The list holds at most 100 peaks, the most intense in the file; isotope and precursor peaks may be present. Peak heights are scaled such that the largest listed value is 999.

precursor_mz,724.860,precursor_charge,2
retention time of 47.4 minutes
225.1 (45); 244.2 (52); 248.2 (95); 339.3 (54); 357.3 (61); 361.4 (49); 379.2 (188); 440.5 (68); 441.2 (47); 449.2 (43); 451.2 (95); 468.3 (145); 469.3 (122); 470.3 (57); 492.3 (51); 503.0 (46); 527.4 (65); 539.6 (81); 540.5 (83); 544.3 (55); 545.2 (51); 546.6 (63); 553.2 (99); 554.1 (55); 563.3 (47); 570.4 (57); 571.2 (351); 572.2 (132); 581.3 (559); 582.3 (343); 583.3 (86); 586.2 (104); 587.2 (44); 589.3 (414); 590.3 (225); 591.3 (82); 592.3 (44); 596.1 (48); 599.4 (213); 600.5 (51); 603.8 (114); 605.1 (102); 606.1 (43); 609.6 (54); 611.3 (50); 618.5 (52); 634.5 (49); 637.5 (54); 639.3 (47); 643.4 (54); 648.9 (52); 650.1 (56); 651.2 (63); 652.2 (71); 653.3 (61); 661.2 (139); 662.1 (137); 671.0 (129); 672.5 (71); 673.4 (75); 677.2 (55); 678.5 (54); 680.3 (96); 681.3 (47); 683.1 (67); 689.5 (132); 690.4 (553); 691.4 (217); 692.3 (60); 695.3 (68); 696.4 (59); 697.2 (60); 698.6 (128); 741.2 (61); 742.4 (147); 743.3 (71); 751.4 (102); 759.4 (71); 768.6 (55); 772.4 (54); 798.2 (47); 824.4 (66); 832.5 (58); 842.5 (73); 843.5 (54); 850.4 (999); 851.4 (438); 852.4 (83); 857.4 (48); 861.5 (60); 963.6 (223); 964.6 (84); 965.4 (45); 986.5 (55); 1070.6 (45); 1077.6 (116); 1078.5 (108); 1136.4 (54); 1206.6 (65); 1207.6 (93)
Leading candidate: ELENLC[Carbamidomethyl]TPIMTK [99%]
Molecular formula: C61H105N15O21S2; Calculated monoisotopic mass: 1447.7051 Da; Bonds covered: 9 of 11; Neutral mass: 1447.705 Da; Order not shown by the fragments: E1-L2, T11-K12
Annotated peaks: 225.1 is b2-H2O+ | 248.2 is y2+ | 379.2 is y3+ | 468.3 is b4-H2O+ | 492.3 is y4+ | 539.6 is y9++ | 581.3 is b5-H2O+ | 589.3 is y5+ | 599.4 is b5+ | 600.5 is b5+ isotope | 603.8 is y10++ | 672.5 is y6-H2O+ | 673.4 is y6-NH3+ | 690.4 is y6+ | 691.4 is y6+ isotope | 742.4 is b6-NH3+ | 743.3 is b6-NH3+ isotope | 759.4 is b6+ | 842.5 is b7-H2O+ | 850.4 is y7+ | 851.4 is y7+ isotope | 963.6 is y8+ | 964.6 is y8+ isotope | 1070.6 is b9+ | 1077.6 is y9+ | 1206.6 is y10+

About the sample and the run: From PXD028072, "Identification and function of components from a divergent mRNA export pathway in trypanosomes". Source species: Trypanosoma cruzi Dm28c. Sample conditions: strain: Dm28c; genotype: wild type. The proteins were cleaved with trypsin. Acquired on LTQ Orbitrap XL ETD. Fragment m/z values are accurate only to about 0.5.